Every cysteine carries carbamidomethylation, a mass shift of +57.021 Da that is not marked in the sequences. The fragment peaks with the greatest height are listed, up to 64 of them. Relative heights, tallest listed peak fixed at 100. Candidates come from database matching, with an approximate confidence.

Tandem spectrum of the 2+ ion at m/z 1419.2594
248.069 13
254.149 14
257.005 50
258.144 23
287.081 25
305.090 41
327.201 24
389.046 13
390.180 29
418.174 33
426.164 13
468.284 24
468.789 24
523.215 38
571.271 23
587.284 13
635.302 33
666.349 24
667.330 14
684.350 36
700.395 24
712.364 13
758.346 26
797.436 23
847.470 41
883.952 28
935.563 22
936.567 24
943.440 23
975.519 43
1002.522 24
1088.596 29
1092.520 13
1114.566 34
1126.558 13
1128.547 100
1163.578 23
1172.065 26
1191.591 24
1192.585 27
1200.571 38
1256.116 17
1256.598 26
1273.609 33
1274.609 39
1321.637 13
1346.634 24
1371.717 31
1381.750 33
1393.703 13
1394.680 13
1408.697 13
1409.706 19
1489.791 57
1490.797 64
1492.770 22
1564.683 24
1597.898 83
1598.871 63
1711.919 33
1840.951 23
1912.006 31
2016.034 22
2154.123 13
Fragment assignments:
m/z 700.395: y7
m/z 847.470: y8
m/z 975.519: y9
m/z 1088.596: y10
m/z 1597.898: y15
m/z 1711.919: y16
m/z 1840.951: y17
m/z 1912.006: y18
m/z 2154.123: y20
m/z 571.271: b5
m/z 684.350: b6
m/z 797.436: b7
m/z 1126.558: b10
m/z 666.349: b6-H2O
m/z 667.330: b6-NH3
m/z 327.201: internal VLN
Candidates, best first: {"EDVLNIIEAENPEGIIIQFGGQTPLK": "90%"}
PTMs: none; Theoretical neutral mass: 2836.4858 Da; Explained intensity: 26%; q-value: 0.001; Observed mass: 2836.504 Da

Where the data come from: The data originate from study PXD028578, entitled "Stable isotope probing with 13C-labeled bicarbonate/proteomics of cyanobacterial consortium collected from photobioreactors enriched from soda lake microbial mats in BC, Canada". Sample details: organism: cyanobacterial consortium (Candidatus Phormidium alkaliphilum with heterotrophic bacteria); material: cell pellet; treatment: 13C-bicarbonate (2% 13C); setting: stirred photobioreactor, 16:8 h light:dark. The digesting enzyme was trypsin. Instrument used: Q Exactive. Fragmentation used: HCD.